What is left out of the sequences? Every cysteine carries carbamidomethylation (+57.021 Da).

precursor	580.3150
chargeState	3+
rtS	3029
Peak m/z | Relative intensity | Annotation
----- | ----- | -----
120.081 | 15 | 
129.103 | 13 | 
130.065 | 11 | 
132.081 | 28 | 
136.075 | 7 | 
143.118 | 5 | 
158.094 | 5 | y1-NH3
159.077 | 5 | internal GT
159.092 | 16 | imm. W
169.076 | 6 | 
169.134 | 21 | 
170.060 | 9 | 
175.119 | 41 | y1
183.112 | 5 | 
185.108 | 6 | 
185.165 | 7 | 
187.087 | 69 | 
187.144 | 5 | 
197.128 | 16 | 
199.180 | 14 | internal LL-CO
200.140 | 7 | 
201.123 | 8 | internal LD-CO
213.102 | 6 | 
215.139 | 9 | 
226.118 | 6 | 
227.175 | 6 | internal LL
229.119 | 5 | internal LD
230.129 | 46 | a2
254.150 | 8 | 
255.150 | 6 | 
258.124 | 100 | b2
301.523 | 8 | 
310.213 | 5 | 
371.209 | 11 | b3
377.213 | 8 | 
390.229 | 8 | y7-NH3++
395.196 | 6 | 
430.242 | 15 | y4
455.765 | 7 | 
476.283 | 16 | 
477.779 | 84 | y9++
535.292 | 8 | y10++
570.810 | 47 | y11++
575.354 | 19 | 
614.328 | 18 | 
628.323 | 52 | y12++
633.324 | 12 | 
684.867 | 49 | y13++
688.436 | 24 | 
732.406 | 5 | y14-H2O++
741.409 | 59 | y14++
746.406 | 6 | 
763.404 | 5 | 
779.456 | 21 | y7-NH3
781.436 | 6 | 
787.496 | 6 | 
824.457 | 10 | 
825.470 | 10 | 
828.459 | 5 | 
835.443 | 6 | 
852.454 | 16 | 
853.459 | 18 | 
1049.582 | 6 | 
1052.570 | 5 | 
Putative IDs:
1. AWLLDADGTPLRPSAR 99%
Chemical formula: C77H123N23O23
Mass error: +4.0 ppm
Explained intensity: 55%
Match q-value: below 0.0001
Neutral mass: 1737.923 Da
Order taken from the database: A1-W2, G8-R12, P13-A15

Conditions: Origin (species): Streptomyces peucetius subsp. caesius. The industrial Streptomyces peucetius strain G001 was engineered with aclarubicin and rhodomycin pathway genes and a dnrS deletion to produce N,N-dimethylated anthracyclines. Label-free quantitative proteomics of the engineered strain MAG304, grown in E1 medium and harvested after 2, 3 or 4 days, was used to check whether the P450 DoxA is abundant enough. The peptides come from proteins digested with trypsin. The spectra come from Q Exactive HF, and fragmentation was by HCD.